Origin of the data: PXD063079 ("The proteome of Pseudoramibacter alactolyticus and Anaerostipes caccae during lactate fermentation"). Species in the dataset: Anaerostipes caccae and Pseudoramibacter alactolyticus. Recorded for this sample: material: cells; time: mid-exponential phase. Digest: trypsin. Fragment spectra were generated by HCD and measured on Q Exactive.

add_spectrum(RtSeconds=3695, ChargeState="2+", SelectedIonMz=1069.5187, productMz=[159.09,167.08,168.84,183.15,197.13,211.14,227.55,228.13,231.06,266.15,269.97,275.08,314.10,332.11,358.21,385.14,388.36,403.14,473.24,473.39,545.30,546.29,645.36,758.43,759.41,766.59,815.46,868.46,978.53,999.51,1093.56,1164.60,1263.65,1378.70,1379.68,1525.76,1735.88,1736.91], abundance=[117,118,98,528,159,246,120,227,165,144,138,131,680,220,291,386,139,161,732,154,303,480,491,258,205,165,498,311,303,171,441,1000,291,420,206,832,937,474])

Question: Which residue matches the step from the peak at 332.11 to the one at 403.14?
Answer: Difference 71.03, in line with alanine (A) (residue mass 71.04).

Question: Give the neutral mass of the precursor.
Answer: Mass (neutral) 2137.023 Da, computed as (m/z − 1.00728) × 2.

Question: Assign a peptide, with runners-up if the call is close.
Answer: DDTAPIFDVADYGIVGDLNK - 0.99

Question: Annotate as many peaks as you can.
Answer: 183.15 -> int. PI-CO; 211.14 -> int. PI; 228.13 -> int. LN; 231.06 -> b2; 314.10 -> b3-H2O; 332.11 -> b3; 358.21 -> int. PIF; 385.14 -> b4-H2O; 403.14 -> b4; 473.24 -> int. PIFD; 546.29 -> y5; 645.36 -> y6; 815.46 -> y8; 868.46 -> y16(2+); 978.53 -> y9; 1093.56 -> y10; 1164.60 -> y11; 1263.65 -> y12; 1378.70 -> y13; 1525.76 -> y14; 1735.88 -> y16

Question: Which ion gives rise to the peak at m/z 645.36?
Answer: m/z 645.36 is y6: the last 6 residues (VGDLNK), charge 1+.

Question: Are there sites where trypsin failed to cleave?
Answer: None were missed.